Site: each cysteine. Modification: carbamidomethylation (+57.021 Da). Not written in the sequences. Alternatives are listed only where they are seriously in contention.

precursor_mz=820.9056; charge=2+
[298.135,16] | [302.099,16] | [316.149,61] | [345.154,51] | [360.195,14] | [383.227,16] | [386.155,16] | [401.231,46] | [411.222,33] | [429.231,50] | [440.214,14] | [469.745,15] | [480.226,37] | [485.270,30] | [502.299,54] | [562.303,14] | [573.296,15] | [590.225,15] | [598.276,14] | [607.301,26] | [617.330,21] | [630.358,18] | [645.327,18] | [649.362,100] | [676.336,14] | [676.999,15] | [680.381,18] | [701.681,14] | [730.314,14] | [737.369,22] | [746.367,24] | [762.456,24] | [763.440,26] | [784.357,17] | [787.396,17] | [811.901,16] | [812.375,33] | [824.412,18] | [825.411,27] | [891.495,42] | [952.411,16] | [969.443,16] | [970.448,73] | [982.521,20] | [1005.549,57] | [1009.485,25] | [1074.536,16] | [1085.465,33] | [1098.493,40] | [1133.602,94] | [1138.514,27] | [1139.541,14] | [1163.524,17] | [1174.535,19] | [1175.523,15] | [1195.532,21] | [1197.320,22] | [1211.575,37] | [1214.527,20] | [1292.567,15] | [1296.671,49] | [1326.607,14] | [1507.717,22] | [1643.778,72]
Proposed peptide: AAAMYQNELFNLQK
ID confidence: 99%
Modifications: none
Molecular formula: C73H113N19O22S
Theoretical neutral mass: 1639.8028 Da
Mass error: -3.8 ppm
Matched intensity: 29%
Bonds covered: 7 of 13
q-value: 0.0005
Protein: Ras GTPase-activating-like protein IQGAP2 (IQGAP2, Q13576)
Organism: Homo sapiens
Observed mass: 1639.797 Da
Specificity: one end was not made by the enzyme
What each peak is:
[298.135,16] <unassigned> | [302.099,16] <unassigned> | [316.149,61] <unassigned> | [345.154,51] <b4> | [360.195,14] <unassigned> | [383.227,16] <unassigned> | [386.155,16] <unassigned> | [401.231,46] <unassigned> | [411.222,33] <unassigned> | [429.231,50] <unassigned> | [440.214,14] <unassigned> | [469.745,15] <unassigned> | [480.226,37] <unassigned> | [485.270,30] <y4-NH3> | [502.299,54] <y4> | [562.303,14] <unassigned> | [573.296,15] <unassigned> | [590.225,15] <unassigned> | [598.276,14] <unassigned> | [607.301,26] <unassigned> | [617.330,21] <unassigned> | [630.358,18] <unassigned> | [645.327,18] <unassigned> | [649.362,100] <y5> | [676.336,14] <unassigned> | [676.999,15] <unassigned> | [680.381,18] <unassigned> | [701.681,14] <unassigned> | [730.314,14] <unassigned> | [737.369,22] <unassigned> | [746.367,24] <unassigned> | [762.456,24] <y6> | [763.440,26] <unassigned> | [784.357,17] <unassigned> | [787.396,17] <unassigned> | [811.901,16] <parent-H2O 2+> | [812.375,33] <unassigned> | [824.412,18] <unassigned> | [825.411,27] <unassigned> | [891.495,42] <y7> | [952.411,16] <unassigned> | [969.443,16] <unassigned> | [970.448,73] <unassigned> | [982.521,20] <unassigned> | [1005.549,57] <y8> | [1009.485,25] <unassigned> | [1074.536,16] <unassigned> | [1085.465,33] <unassigned> | [1098.493,40] <unassigned> | [1133.602,94] <y9> | [1138.514,27] <unassigned> | [1139.541,14] <b10> | [1163.524,17] <unassigned> | [1174.535,19] <unassigned> | [1175.523,15] <unassigned> | [1195.532,21] <unassigned> | [1197.320,22] <unassigned> | [1211.575,37] <unassigned> | [1214.527,20] <unassigned> | [1292.567,15] <unassigned> | [1296.671,49] <y10> | [1326.607,14] <unassigned> | [1507.717,22] <unassigned> | [1643.778,72] <unassigned>

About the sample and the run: The material is from Homo sapiens. Digestion enzyme: trypsin. The data come from timsTOF Pro. Charge deconvolution was applied to those fragments whose charge was readable.